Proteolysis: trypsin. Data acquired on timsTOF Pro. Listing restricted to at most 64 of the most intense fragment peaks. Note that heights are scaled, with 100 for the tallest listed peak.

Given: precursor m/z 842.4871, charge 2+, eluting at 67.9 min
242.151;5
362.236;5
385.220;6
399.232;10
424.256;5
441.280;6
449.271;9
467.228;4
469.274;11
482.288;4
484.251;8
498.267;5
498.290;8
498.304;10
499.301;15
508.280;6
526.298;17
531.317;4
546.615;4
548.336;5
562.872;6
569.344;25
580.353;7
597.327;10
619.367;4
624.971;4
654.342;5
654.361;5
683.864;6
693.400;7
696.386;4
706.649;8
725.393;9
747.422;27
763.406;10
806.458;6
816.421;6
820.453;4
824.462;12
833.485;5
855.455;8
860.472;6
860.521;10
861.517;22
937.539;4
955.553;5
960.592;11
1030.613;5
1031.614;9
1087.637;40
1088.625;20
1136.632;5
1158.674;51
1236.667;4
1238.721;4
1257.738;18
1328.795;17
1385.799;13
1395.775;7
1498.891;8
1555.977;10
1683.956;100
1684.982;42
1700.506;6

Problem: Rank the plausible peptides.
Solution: GAGIGAVAGAVLGAAVSSKK, probability 99%

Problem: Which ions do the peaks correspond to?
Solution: 1683.956 precursor, 1158.674 y13, 1087.637 y12, 747.422 y8, 1257.738 y14, 526.298 b7, 1328.795 y15, 1385.799 y16, 824.462 b11, 597.327 b8, 860.521 y9, 449.271 y4, 725.393 b10, 1498.891 y17, 693.400 y16^2+, 806.458 b11-H2O, 508.280 b7-H2O, 1030.613 y11, 548.336 y5, 833.485 precursor-H2O^2+, 654.361 b9, 362.236 y3, 1136.632 b15, 937.539 b12, 619.367 y6, 531.317 y5-NH3

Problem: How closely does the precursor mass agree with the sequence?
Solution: The theoretical m/z is 842.4912, which gives an error of -4.9 ppm.

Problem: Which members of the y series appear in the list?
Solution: y3, y4, y5, y6, y8, y9, y11, y12, y13, y14, y15, y16 and y17.